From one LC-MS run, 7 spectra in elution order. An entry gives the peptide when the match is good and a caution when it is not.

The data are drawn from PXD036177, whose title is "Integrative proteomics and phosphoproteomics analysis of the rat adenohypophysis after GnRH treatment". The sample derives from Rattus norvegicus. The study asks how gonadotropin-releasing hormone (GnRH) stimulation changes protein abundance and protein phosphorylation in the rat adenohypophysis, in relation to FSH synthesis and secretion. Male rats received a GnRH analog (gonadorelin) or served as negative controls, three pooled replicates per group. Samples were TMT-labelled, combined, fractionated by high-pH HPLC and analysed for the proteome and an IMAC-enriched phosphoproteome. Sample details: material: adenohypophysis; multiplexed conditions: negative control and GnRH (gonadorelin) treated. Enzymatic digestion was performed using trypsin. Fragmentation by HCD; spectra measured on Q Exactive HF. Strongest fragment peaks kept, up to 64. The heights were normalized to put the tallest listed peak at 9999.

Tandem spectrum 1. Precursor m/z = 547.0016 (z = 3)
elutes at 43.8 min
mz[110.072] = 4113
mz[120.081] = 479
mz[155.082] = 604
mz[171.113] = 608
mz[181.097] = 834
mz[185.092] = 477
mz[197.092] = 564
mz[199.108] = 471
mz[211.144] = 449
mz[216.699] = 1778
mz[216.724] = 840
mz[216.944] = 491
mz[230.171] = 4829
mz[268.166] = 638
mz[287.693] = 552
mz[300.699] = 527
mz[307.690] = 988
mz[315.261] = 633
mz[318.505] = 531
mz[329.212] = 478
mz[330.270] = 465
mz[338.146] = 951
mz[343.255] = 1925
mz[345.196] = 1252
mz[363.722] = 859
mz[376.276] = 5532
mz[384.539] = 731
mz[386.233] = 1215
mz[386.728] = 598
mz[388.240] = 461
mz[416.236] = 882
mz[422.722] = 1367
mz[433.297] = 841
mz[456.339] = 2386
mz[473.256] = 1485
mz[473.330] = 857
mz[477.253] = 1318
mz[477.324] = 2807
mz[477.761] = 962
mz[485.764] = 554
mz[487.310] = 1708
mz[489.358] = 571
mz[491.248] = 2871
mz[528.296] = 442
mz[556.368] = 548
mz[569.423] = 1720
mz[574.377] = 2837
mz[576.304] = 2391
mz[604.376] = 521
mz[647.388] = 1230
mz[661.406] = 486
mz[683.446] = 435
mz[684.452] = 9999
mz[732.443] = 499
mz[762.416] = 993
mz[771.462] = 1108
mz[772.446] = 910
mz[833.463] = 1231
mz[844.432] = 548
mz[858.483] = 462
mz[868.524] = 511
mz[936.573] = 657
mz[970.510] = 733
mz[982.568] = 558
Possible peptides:
* [+229.1629]-LLLDPSNT[-18.0106]PTK[+229.1629] (85%)
* [+229.1629]-LLLDPS[-18.0106]NTPTK[+229.1629] (5%)
Monoisotopic mass: 1637.9758 Da; Precursor mass error: +4.4 ppm; Matched intensity: 48%; Neutral mass: 1637.983 Da; Order not shown by the fragments: none
Peak annotations for the leading candidate:
mz[110.072] = 4113 <n/a>
mz[120.081] = 479 <n/a>
mz[155.082] = 604 <n/a>
mz[171.113] = 608 <int PT-CO>
mz[181.097] = 834 <int T[-18.0106]P>
mz[185.092] = 477 <int PS>
mz[197.092] = 564 <n/a>
mz[199.108] = 471 <int PT>
mz[211.144] = 449 <n/a>
mz[216.699] = 1778 <n/a>
mz[216.724] = 840 <n/a>
mz[216.944] = 491 <n/a>
mz[230.171] = 4829 <intact tag>
mz[268.166] = 638 <n/a>
mz[287.693] = 552 <y3++>
mz[300.699] = 527 <n/a>
mz[307.690] = 988 <n/a>
mz[315.261] = 633 <a1>
mz[318.505] = 531 <n/a>
mz[329.212] = 478 <y4++>
mz[330.270] = 465 <n/a>
mz[338.146] = 951 <n/a>
mz[343.255] = 1925 <b1>
mz[345.196] = 1252 <n/a>
mz[363.722] = 859 <n/a>
mz[376.276] = 5532 <y1>
mz[384.539] = 731 <n/a>
mz[386.233] = 1215 <y5++>
mz[386.728] = 598 <n/a>
mz[388.240] = 461 <n/a>
mz[416.236] = 882 <n/a>
mz[422.722] = 1367 <n/a>
mz[433.297] = 841 <n/a>
mz[456.339] = 2386 <b2>
mz[473.256] = 1485 <n/a>
mz[473.330] = 857 <n/a>
mz[477.253] = 1318 <n/a>
mz[477.324] = 2807 <y2>
mz[477.761] = 962 <n/a>
mz[485.764] = 554 <n/a>
mz[487.310] = 1708 <n/a>
mz[489.358] = 571 <n/a>
mz[491.248] = 2871 <n/a>
mz[528.296] = 442 <n/a>
mz[556.368] = 548 <y3-H2O>
mz[569.423] = 1720 <b3>
mz[574.377] = 2837 <y3>
mz[576.304] = 2391 <n/a>
mz[604.376] = 521 <n/a>
mz[647.388] = 1230 <n/a>
mz[661.406] = 486 <n/a>
mz[683.446] = 435 <n/a>
mz[684.452] = 9999 <b4>
mz[732.443] = 499 <n/a>
mz[762.416] = 993 <n/a>
mz[771.462] = 1108 <y5>
mz[772.446] = 910 <n/a>
mz[833.463] = 1231 <n/a>
mz[844.432] = 548 <n/a>
mz[858.483] = 462 <y6>
mz[868.524] = 511 <n/a>
mz[936.573] = 657 <n/a>
mz[970.510] = 733 <n/a>
mz[982.568] = 558 <n/a>

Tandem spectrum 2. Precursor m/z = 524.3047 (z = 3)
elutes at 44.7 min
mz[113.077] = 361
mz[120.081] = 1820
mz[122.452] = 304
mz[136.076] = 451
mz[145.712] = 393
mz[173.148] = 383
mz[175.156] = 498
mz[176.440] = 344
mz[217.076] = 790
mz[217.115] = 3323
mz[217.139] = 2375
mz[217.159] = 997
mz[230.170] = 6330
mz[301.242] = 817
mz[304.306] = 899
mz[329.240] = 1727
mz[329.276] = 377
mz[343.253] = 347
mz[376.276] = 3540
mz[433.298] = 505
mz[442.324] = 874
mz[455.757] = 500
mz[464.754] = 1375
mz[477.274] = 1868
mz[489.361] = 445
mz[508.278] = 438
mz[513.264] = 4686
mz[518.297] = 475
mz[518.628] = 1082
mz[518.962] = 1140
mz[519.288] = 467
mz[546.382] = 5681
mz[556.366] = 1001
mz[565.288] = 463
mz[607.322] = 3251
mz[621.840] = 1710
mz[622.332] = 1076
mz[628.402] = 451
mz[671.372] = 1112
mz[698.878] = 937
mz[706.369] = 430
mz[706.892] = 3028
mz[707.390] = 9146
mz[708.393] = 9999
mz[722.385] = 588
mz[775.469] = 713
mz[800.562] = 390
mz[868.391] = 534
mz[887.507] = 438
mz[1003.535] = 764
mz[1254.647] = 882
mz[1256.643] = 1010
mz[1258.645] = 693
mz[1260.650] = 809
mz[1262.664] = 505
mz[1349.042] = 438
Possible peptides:
* [+229.1629]-VINAFNDGLK[+229.1629], carrying a sodium ion in place of a proton (+21.982 Da) at an undetermined site (90%)
Neutral mass: 1569.892 Da
Peak annotations:
mz[113.077] = 361 <n/a>
mz[120.081] = 1820 <immonium F>
mz[122.452] = 304 <n/a>
mz[136.076] = 451 <n/a>
mz[145.712] = 393 <n/a>
mz[173.148] = 383 <n/a>
mz[175.156] = 498 <n/a>
mz[176.440] = 344 <n/a>
mz[217.076] = 790 <n/a>
mz[217.115] = 3323 <n/a>
mz[217.139] = 2375 <n/a>
mz[217.159] = 997 <n/a>
mz[230.170] = 6330 <intact tag>
mz[301.242] = 817 <a1>
mz[304.306] = 899 <n/a>
mz[329.240] = 1727 <b1>
mz[329.276] = 377 <n/a>
mz[343.253] = 347 <n/a>
mz[376.276] = 3540 <y1>
mz[433.298] = 505 <n/a>
mz[442.324] = 874 <b2>
mz[455.757] = 500 <n/a>
mz[464.754] = 1375 <n/a>
mz[477.274] = 1868 <n/a>
mz[489.361] = 445 <y2>
mz[508.278] = 438 <y7++>
mz[513.264] = 4686 <n/a>
mz[518.297] = 475 <prec-H2O+++>
mz[518.628] = 1082 <prec-NH3+++>
mz[518.962] = 1140 <prec-NH3+++ M+1>
mz[519.288] = 467 <n/a>
mz[546.382] = 5681 <y3>
mz[556.366] = 1001 <b3>
mz[565.288] = 463 <y8++>
mz[607.322] = 3251 <n/a>
mz[621.840] = 1710 <y9++>
mz[622.332] = 1076 <n/a>
mz[628.402] = 451 <n/a>
mz[671.372] = 1112 <n/a>
mz[698.878] = 937 <n/a>
mz[706.369] = 430 <n/a>
mz[706.892] = 3028 <n/a>
mz[707.390] = 9146 <n/a>
mz[708.393] = 9999 <n/a>
mz[722.385] = 588 <n/a>
mz[775.469] = 713 <n/a>
mz[800.562] = 390 <n/a>
mz[868.391] = 534 <n/a>
mz[887.507] = 438 <n/a>
mz[1003.535] = 764 <n/a>
mz[1254.647] = 882 <n/a>
mz[1256.643] = 1010 <n/a>
mz[1258.645] = 693 <n/a>
mz[1260.650] = 809 <n/a>
mz[1262.664] = 505 <n/a>
mz[1349.042] = 438 <n/a>

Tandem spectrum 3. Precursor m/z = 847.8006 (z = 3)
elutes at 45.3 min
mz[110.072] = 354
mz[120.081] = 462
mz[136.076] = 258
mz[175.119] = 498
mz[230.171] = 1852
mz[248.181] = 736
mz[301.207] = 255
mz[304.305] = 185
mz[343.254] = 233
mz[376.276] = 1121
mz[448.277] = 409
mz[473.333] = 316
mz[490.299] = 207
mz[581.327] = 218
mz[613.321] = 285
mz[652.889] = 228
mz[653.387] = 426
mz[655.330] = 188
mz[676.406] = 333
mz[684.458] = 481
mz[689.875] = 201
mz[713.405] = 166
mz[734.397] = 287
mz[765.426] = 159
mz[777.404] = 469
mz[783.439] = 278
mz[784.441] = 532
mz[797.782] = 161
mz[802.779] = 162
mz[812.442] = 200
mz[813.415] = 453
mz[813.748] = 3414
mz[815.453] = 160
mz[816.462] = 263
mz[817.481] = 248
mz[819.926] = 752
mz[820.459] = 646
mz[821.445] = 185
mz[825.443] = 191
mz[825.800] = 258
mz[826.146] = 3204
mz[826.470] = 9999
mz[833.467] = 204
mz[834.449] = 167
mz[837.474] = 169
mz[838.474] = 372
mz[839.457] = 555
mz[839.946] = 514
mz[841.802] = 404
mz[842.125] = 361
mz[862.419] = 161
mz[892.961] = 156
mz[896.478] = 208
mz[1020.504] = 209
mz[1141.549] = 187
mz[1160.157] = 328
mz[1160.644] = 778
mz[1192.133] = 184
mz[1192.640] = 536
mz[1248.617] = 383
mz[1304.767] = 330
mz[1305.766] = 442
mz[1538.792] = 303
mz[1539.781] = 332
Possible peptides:
* [+229.1629]-MQLK[+229.1629]PMEINPEM[+15.9949]LNK[+229.1629] with a sodium ion in place of a proton (+21.982 Da) (unlocalised) (15%)
* [+229.1629]-PEMQPAANK[+229.1629]QNFSYTK[+229.1629] (10%)
* something unlisted (75%)
Neutral mass: 2540.380 Da
Peak annotations for the leading candidate:
mz[110.072] = 354 <n/a>
mz[120.081] = 462 <n/a>
mz[136.076] = 258 <n/a>
mz[175.119] = 498 <n/a>
mz[230.171] = 1852 <intact tag>
mz[248.181] = 736 <n/a>
mz[301.207] = 255 <n/a>
mz[304.305] = 185 <n/a>
mz[343.254] = 233 <n/a>
mz[376.276] = 1121 <y1>
mz[448.277] = 409 <n/a>
mz[473.333] = 316 <n/a>
mz[490.299] = 207 <n/a>
mz[581.327] = 218 <y8-CH4SO++>
mz[613.321] = 285 <y8++>
mz[652.889] = 228 <n/a>
mz[653.387] = 426 <n/a>
mz[655.330] = 188 <n/a>
mz[676.406] = 333 <n/a>
mz[684.458] = 481 <n/a>
mz[689.875] = 201 <n/a>
mz[713.405] = 166 <n/a>
mz[734.397] = 287 <n/a>
mz[765.426] = 159 <n/a>
mz[777.404] = 469 <n/a>
mz[783.439] = 278 <n/a>
mz[784.441] = 532 <n/a>
mz[797.782] = 161 <n/a>
mz[802.779] = 162 <n/a>
mz[812.442] = 200 <b10-NH3++>
mz[813.415] = 453 <n/a>
mz[813.748] = 3414 <n/a>
mz[815.453] = 160 <n/a>
mz[816.462] = 263 <n/a>
mz[817.481] = 248 <n/a>
mz[819.926] = 752 <n/a>
mz[820.459] = 646 <n/a>
mz[821.445] = 185 <n/a>
mz[825.443] = 191 <n/a>
mz[825.800] = 258 <n/a>
mz[826.146] = 3204 <n/a>
mz[826.470] = 9999 <prec-CH4SO+++>
mz[833.467] = 204 <n/a>
mz[834.449] = 167 <n/a>
mz[837.474] = 169 <n/a>
mz[838.474] = 372 <n/a>
mz[839.457] = 555 <n/a>
mz[839.946] = 514 <n/a>
mz[841.802] = 404 <prec-H2O+++>
mz[842.125] = 361 <prec-NH3+++>
mz[862.419] = 161 <n/a>
mz[892.961] = 156 <n/a>
mz[896.478] = 208 <b11++>
mz[1020.504] = 209 <n/a>
mz[1141.549] = 187 <n/a>
mz[1160.157] = 328 <n/a>
mz[1160.644] = 778 <n/a>
mz[1192.133] = 184 <n/a>
mz[1192.640] = 536 <n/a>
mz[1248.617] = 383 <n/a>
mz[1304.767] = 330 <n/a>
mz[1305.766] = 442 <n/a>
mz[1538.792] = 303 <n/a>
mz[1539.781] = 332 <n/a>

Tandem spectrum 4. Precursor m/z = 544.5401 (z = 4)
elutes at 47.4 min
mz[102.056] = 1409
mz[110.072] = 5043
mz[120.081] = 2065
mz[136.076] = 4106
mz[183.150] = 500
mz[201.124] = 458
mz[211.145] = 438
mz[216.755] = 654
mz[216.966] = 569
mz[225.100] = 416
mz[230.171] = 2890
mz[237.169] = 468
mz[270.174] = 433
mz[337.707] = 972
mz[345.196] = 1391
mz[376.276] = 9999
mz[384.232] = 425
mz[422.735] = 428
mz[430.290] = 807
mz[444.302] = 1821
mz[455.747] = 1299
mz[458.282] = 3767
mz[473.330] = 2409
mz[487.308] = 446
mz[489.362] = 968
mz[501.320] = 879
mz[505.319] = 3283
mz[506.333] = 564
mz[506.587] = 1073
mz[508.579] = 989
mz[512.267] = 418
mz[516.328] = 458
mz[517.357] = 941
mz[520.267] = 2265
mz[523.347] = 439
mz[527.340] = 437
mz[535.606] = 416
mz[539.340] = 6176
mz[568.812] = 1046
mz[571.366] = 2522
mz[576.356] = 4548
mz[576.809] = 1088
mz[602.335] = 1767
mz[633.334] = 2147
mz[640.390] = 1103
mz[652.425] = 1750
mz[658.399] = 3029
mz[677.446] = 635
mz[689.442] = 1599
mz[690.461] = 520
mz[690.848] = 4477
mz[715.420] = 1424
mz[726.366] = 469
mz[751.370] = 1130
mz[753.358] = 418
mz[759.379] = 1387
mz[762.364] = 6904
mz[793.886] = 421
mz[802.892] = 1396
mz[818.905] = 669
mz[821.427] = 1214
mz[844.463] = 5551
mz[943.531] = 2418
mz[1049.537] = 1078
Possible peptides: not identified
Neutral mass: 2174.131 Da

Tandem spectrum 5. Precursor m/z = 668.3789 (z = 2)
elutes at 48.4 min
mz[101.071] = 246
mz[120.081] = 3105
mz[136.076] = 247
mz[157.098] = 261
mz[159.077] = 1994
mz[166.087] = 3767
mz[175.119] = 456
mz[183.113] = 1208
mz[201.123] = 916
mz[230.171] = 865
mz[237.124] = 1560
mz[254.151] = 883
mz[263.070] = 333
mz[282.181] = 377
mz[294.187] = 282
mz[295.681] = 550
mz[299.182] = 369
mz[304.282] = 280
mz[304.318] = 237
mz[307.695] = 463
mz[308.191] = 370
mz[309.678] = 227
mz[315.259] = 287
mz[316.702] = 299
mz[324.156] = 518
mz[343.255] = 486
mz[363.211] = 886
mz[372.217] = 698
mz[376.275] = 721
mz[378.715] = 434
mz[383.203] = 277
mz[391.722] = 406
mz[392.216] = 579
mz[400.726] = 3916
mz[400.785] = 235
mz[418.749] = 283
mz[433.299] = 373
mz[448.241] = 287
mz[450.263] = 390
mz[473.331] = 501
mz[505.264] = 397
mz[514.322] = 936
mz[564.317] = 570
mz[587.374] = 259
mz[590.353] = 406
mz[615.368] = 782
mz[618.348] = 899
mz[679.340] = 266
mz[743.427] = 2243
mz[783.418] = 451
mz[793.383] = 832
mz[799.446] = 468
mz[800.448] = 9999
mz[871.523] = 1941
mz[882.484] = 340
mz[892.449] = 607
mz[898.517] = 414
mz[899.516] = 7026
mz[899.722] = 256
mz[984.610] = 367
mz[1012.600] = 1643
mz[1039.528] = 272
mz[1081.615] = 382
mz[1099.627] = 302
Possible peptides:
* [+229.1629]-LGNTQGVISAF (99%)
Monoisotopic mass: 1334.7397 Da; Precursor mass error: +2.6 ppm; Matched intensity: 67%; Neutral mass: 1334.743 Da; Order not shown by the fragments: G2-N3
Peak annotations:
mz[101.071] = 246 <immonium Q>
mz[120.081] = 3105 <immonium F>
mz[136.076] = 247 <n/a>
mz[157.098] = 261 <int GV>
mz[159.077] = 1994 <int SA>
mz[166.087] = 3767 <y1>
mz[175.119] = 456 <n/a>
mz[183.113] = 1208 <int IS-H2O>
mz[201.123] = 916 <int IS>
mz[230.171] = 865 <intact tag>
mz[237.124] = 1560 <y2>
mz[254.151] = 883 <n/a>
mz[263.070] = 333 <n/a>
mz[282.181] = 377 <n/a>
mz[294.187] = 282 <n/a>
mz[295.681] = 550 <n/a>
mz[299.182] = 369 <n/a>
mz[304.282] = 280 <n/a>
mz[304.318] = 237 <n/a>
mz[307.695] = 463 <n/a>
mz[308.191] = 370 <n/a>
mz[309.678] = 227 <n/a>
mz[315.259] = 287 <a1>
mz[316.702] = 299 <n/a>
mz[324.156] = 518 <y3>
mz[343.255] = 486 <b1>
mz[363.211] = 886 <n/a>
mz[372.217] = 698 <n/a>
mz[376.275] = 721 <n/a>
mz[378.715] = 434 <n/a>
mz[383.203] = 277 <n/a>
mz[391.722] = 406 <n/a>
mz[392.216] = 579 <n/a>
mz[400.726] = 3916 <n/a>
mz[400.785] = 235 <n/a>
mz[418.749] = 283 <n/a>
mz[433.299] = 373 <n/a>
mz[448.241] = 287 <n/a>
mz[450.263] = 390 <n/a>
mz[473.331] = 501 <n/a>
mz[505.264] = 397 <n/a>
mz[514.322] = 936 <b3>
mz[564.317] = 570 <n/a>
mz[587.374] = 259 <a4>
mz[590.353] = 406 <n/a>
mz[615.368] = 782 <b4>
mz[618.348] = 899 <n/a>
mz[679.340] = 266 <n/a>
mz[743.427] = 2243 <b5>
mz[783.418] = 451 <b6-NH3>
mz[793.383] = 832 <n/a>
mz[799.446] = 468 <n/a>
mz[800.448] = 9999 <b6>
mz[871.523] = 1941 <a7>
mz[882.484] = 340 <b7-NH3>
mz[892.449] = 607 <n/a>
mz[898.517] = 414 <n/a>
mz[899.516] = 7026 <b7>
mz[899.722] = 256 <n/a>
mz[984.610] = 367 <a8>
mz[1012.600] = 1643 <b8>
mz[1039.528] = 272 <n/a>
mz[1081.615] = 382 <b9-H2O>
mz[1099.627] = 302 <b9>

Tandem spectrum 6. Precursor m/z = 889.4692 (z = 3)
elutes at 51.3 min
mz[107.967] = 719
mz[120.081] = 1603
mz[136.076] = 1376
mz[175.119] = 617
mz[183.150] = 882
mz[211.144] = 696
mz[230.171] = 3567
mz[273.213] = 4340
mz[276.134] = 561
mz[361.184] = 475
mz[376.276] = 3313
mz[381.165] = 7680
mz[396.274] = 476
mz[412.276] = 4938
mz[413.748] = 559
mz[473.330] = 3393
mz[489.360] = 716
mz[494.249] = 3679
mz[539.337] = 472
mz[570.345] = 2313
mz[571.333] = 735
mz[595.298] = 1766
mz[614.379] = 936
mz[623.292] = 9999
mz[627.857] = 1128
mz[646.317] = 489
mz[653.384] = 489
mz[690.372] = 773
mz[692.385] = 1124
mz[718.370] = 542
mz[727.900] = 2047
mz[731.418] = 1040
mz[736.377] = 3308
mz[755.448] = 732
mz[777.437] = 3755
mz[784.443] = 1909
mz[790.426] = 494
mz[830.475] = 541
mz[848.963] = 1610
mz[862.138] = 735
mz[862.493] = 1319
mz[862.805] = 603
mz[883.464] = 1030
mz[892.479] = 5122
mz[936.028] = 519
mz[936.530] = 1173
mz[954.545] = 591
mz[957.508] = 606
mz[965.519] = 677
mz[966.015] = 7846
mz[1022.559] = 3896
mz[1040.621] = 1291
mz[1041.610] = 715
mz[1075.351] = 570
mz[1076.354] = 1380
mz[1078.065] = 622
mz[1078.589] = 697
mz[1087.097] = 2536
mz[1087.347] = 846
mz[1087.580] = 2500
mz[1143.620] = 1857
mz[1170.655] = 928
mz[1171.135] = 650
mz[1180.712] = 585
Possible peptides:
* [+229.1629]-C[+47.9847]LELFSELAEDK[+229.1629]ENYK[+229.1629] (90%)
Monoisotopic mass: 2665.3765 Da; Precursor mass error: +3.5 ppm; Matched intensity: 60%; Neutral mass: 2665.386 Da; Order not shown by the fragments: K12-E13
Peak annotations:
mz[107.967] = 719 <n/a>
mz[120.081] = 1603 <immonium F>
mz[136.076] = 1376 <immonium Y>
mz[175.119] = 617 <n/a>
mz[183.150] = 882 <n/a>
mz[211.144] = 696 <n/a>
mz[230.171] = 3567 <intact tag>
mz[273.213] = 4340 <n/a>
mz[276.134] = 561 <n/a>
mz[361.184] = 475 <n/a>
mz[376.276] = 3313 <y1>
mz[381.165] = 7680 <b1>
mz[396.274] = 476 <n/a>
mz[412.276] = 4938 <n/a>
mz[413.748] = 559 <n/a>
mz[473.330] = 3393 <n/a>
mz[489.360] = 716 <n/a>
mz[494.249] = 3679 <b2>
mz[539.337] = 472 <y2>
mz[570.345] = 2313 <y5++>
mz[571.333] = 735 <n/a>
mz[595.298] = 1766 <a3>
mz[614.379] = 936 <n/a>
mz[623.292] = 9999 <b3>
mz[627.857] = 1128 <y6++>
mz[646.317] = 489 <n/a>
mz[653.384] = 489 <y3>
mz[690.372] = 773 <n/a>
mz[692.385] = 1124 <y7++>
mz[718.370] = 542 <b4-H2O>
mz[727.900] = 2047 <y8++>
mz[731.418] = 1040 <n/a>
mz[736.377] = 3308 <b4>
mz[755.448] = 732 <n/a>
mz[777.437] = 3755 <n/a>
mz[784.443] = 1909 <y9++>
mz[790.426] = 494 <n/a>
mz[830.475] = 541 <n/a>
mz[848.963] = 1610 <y10++>
mz[862.138] = 735 <n/a>
mz[862.493] = 1319 <n/a>
mz[862.805] = 603 <n/a>
mz[883.464] = 1030 <prec-H2O+++>
mz[892.479] = 5122 <y11++>
mz[936.028] = 519 <n/a>
mz[936.530] = 1173 <n/a>
mz[954.545] = 591 <n/a>
mz[957.508] = 606 <y12-NH3++>
mz[965.519] = 677 <n/a>
mz[966.015] = 7846 <y12++>
mz[1022.559] = 3896 <y13++>
mz[1040.621] = 1291 <n/a>
mz[1041.610] = 715 <n/a>
mz[1075.351] = 570 <n/a>
mz[1076.354] = 1380 <n/a>
mz[1078.065] = 622 <y14-H2O++>
mz[1078.589] = 697 <n/a>
mz[1087.097] = 2536 <n/a>
mz[1087.347] = 846 <n/a>
mz[1087.580] = 2500 <n/a>
mz[1143.620] = 1857 <y15++>
mz[1170.655] = 928 <n/a>
mz[1171.135] = 650 <n/a>
mz[1180.712] = 585 <n/a>

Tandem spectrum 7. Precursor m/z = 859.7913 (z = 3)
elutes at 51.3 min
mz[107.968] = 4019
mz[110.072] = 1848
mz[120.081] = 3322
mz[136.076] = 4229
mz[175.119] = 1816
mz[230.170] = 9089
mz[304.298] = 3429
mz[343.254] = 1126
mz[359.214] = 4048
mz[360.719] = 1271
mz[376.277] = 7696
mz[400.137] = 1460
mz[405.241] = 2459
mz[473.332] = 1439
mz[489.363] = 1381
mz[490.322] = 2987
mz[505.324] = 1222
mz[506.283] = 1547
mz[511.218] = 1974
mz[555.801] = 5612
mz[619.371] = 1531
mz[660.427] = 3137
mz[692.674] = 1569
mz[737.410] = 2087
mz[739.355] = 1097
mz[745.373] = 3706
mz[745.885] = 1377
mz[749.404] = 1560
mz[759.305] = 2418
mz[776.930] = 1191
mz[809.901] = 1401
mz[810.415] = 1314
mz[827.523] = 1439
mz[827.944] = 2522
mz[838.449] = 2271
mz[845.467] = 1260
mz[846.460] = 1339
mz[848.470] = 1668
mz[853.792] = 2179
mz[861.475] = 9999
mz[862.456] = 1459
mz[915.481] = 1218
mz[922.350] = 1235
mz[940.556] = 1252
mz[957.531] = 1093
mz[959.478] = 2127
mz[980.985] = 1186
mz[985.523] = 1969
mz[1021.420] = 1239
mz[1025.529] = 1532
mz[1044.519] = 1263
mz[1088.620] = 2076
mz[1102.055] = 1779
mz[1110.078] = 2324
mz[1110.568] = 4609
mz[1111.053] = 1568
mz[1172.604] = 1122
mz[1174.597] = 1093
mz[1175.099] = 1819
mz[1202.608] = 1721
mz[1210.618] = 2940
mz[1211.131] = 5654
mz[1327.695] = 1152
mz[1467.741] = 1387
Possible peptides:
* [+229.1629]-EFLENYLLTDEGLEAVNK[+229.1629] with a sodium ion in place of a proton (+21.982 Da); the site is not settled (90%)
Neutral mass: 2576.352 Da
Peak annotations:
mz[107.968] = 4019 <n/a>
mz[110.072] = 1848 <n/a>
mz[120.081] = 3322 <immonium F>
mz[136.076] = 4229 <immonium Y>
mz[175.119] = 1816 <n/a>
mz[230.170] = 9089 <intact tag>
mz[304.298] = 3429 <n/a>
mz[343.254] = 1126 <n/a>
mz[359.214] = 4048 <b1>
mz[360.719] = 1271 <n/a>
mz[376.277] = 7696 <y1>
mz[400.137] = 1460 <n/a>
mz[405.241] = 2459 <n/a>
mz[473.332] = 1439 <n/a>
mz[489.363] = 1381 <n/a>
mz[490.322] = 2987 <y2>
mz[505.324] = 1222 <n/a>
mz[506.283] = 1547 <b2>
mz[511.218] = 1974 <n/a>
mz[555.801] = 5612 <y8++>
mz[619.371] = 1531 <b3>
mz[660.427] = 3137 <y4>
mz[692.674] = 1569 <n/a>
mz[737.410] = 2087 <n/a>
mz[739.355] = 1097 <n/a>
mz[745.373] = 3706 <n/a>
mz[745.885] = 1377 <n/a>
mz[749.404] = 1560 <n/a>
mz[759.305] = 2418 <n/a>
mz[776.930] = 1191 <y12++>
mz[809.901] = 1401 <n/a>
mz[810.415] = 1314 <n/a>
mz[827.523] = 1439 <n/a>
mz[827.944] = 2522 <n/a>
mz[838.449] = 2271 <n/a>
mz[845.467] = 1260 <n/a>
mz[846.460] = 1339 <n/a>
mz[848.470] = 1668 <n/a>
mz[853.792] = 2179 <prec-H2O+++>
mz[861.475] = 9999 <n/a>
mz[862.456] = 1459 <b5>
mz[915.481] = 1218 <y14++>
mz[922.350] = 1235 <n/a>
mz[940.556] = 1252 <n/a>
mz[957.531] = 1093 <n/a>
mz[959.478] = 2127 <n/a>
mz[980.985] = 1186 <n/a>
mz[985.523] = 1969 <n/a>
mz[1021.420] = 1239 <n/a>
mz[1025.529] = 1532 <b6>
mz[1044.519] = 1263 <n/a>
mz[1088.620] = 2076 <n/a>
mz[1102.055] = 1779 <n/a>
mz[1110.078] = 2324 <y17++>
mz[1110.568] = 4609 <n/a>
mz[1111.053] = 1568 <n/a>
mz[1172.604] = 1122 <n/a>
mz[1174.597] = 1093 <n/a>
mz[1175.099] = 1819 <n/a>
mz[1202.608] = 1721 <n/a>
mz[1210.618] = 2940 <n/a>
mz[1211.131] = 5654 <n/a>
mz[1327.695] = 1152 <n/a>
mz[1467.741] = 1387 <n/a>